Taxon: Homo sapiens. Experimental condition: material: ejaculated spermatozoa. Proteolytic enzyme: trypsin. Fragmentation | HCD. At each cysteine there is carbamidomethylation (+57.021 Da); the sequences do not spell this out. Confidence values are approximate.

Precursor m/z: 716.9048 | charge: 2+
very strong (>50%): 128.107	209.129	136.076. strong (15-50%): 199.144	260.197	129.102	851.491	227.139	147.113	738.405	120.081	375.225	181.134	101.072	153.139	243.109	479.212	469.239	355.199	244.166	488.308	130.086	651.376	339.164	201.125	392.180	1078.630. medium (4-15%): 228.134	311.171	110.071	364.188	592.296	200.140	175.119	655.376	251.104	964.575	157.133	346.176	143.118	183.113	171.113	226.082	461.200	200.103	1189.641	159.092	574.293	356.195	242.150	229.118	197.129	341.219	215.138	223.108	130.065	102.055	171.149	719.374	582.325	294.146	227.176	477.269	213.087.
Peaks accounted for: a1+ (128.11) | b2-H2O+ (209.13) | Imm-Y (136.08) | a2+ (199.14) | y2+ (260.20) | y1-H2O+ (129.10) | y7+ (851.49) | b2+ (227.14) | y1+ (147.11) | y6+ (738.41) | y3+ (375.23) | Imm-Q (101.07) | int. QN (243.11) | int. SYLD (479.21) | b4+ (469.24) | b3+ (355.20) | y4+ (488.31) | y1-NH3+ (130.09) | y5+ (651.38) | int. LS (201.13) | int. YLD (392.18) | int. NI (228.13) | int. LSY (364.19) | int. NI-CO (200.14) | int. SY (251.10) | y8+ (964.58) | int. LSY-H2O (346.18) | int. LS-H2O (183.11) | int. AQ (200.10) | y10-NH3+ (1189.64) | int. QNI (356.20) | int. LD (229.12) | int. NIL (341.22) | int. SY-CO (223.11) | b5+ (582.33) | int. IL (227.18) | int. ILSY (477.27)
Rank 1: (ac)-LAQNILSYLDLK [very strong, 99%]
Theoretical neutral mass: 1431.7973 Da | Mass error: -1.6 ppm | Explained intensity: 73% | Bond coverage: 10 of 11 | Protein: BAG family molecular chaperone regulator 5 (BAG5, Q9UL15) | Location: 430-441 | Species: Homo sapiens | Neutral mass: 1431.795 Da